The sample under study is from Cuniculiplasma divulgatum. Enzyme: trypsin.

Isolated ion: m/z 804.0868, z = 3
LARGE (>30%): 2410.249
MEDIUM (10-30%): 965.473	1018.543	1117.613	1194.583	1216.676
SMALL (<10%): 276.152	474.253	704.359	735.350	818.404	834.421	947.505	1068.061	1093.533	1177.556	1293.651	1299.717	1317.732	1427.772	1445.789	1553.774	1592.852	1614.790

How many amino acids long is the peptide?
Length: 21 residues.

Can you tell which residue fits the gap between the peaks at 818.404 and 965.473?
The residue matching the gap of 147.069 is phenylalanine (F), residue mass 147.068.

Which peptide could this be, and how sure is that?
#1 KPTMNYVLAVVTQFNTNNVEK | 99%

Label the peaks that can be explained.
y2	276.152
b8++	474.253
y6	704.359
b6	735.350
y7	818.404
b7	834.421
b8	947.505
y8	965.473
b9	1018.543
b19++	1068.061
y9	1093.533
b10	1117.613
y10-NH3	1177.556
y10	1194.583
b11	1216.676
y11	1293.651
b12-H2O	1299.717
b12	1317.732
b13-H2O	1427.772
b13	1445.789
b14	1592.852
precursor	2410.249

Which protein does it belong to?
DNA/RNA-binding protein Alba (albA, A0A1N5TRA8), residues 13 to 33.

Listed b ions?
b6, b7, b8, b9, b10, b11, b12, b13, b14 and b19.